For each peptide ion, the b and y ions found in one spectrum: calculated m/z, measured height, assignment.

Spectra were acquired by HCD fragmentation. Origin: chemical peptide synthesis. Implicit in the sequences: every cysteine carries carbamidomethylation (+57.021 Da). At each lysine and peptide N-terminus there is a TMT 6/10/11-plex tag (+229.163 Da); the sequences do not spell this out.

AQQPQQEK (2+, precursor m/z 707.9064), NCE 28
301.207	24	b1
376.276	28	y1
429.266	26	b2
429.748	6	y5++
505.318	9	y2
557.324	76	b3
633.377	11	y3
761.435	5	y4
782.436	8	b5
858.488	100	y5
910.494	8	b6
986.547	14	y6
1039.537	17	b7
1114.605	16	y7

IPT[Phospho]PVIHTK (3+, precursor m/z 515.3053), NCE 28
307.695	77	y3++
343.254	27	b1
364.237	35	y4++
376.276	47	y1
462.297	100	y6++
477.323	67	y2
534.296	10	b7++
601.331	8	y8++
614.382	48	y3
621.321	10	b3
727.466	7	y4
817.442	15	b5
930.526	7	b6

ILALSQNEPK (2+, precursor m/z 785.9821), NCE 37
343.254	52	b1
376.276	11	y1
456.338	42	b2
473.328	100	y2
527.375	53	b3
602.371	8	y3
640.460	27	b4
716.414	12	y4
727.492	12	b5
844.473	7	y5
855.550	7	b6
931.505	20	y6
969.593	11	b7
1044.589	10	y7
1098.636	18	b8
1115.626	10	y8
1228.710	10	y9

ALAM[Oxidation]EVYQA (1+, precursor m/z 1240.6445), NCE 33
218.114	3	y2
301.207	57	b1
381.177	5	y3
414.291	82	b2
485.328	100	b3
632.364	25	b4
761.406	86	b5
860.475	66	b6
1023.538	31	b7
1151.597	17	b8